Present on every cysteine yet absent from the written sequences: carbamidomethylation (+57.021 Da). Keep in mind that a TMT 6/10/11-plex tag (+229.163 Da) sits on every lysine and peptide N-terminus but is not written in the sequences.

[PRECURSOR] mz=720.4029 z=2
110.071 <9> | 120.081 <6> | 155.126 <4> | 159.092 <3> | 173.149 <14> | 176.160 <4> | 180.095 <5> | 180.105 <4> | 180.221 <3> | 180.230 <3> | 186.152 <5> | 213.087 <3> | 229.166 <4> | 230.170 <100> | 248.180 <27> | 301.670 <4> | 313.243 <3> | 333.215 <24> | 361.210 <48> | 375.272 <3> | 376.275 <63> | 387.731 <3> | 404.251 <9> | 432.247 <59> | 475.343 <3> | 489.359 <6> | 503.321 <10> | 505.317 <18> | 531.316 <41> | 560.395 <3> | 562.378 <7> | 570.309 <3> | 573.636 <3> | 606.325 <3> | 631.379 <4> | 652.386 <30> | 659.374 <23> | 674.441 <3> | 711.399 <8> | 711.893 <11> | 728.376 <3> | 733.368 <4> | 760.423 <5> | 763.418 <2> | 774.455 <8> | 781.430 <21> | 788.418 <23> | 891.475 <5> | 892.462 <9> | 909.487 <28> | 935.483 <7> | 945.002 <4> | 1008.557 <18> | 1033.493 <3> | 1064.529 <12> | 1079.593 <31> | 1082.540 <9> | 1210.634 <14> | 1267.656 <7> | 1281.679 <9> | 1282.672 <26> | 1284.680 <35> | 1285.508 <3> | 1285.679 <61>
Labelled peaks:
376.28 y1
505.32 y2
652.39 y3
781.43 y4
909.49 y5
1008.56 y6
1079.59 y7
361.21 b1
432.25 b2
531.32 b3
659.37 b4
788.42 b5
935.48 b6
1064.53 b7
763.42 y4-H2O
891.48 y5-H2O
892.46 y5-NH3
333.22 a1
404.25 a2
503.32 a3
631.38 a4
760.42 a5
711.40 precursor-H2O²⁺
711.89 precursor-NH3²⁺
120.08 imm F
230.17 cleaved tag
Call: MAVQEFEK (99%)
Modified residues: only the fixed ones; Error: +1.2 ppm; Intensity explained: 66%; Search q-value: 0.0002; Measured neutral mass: 1438.791 Da; Order not shown by the fragments: none

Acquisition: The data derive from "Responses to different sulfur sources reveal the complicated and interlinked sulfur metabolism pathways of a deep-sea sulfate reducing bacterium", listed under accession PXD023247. Taxon: Oceanidesulfovibrio marinus. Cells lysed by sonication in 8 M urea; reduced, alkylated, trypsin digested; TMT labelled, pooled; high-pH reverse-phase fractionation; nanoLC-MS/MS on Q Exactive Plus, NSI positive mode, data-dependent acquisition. Digested with trypsin. Fragmentation was carried out by HCD, with Q Exactive Plus as the instrument.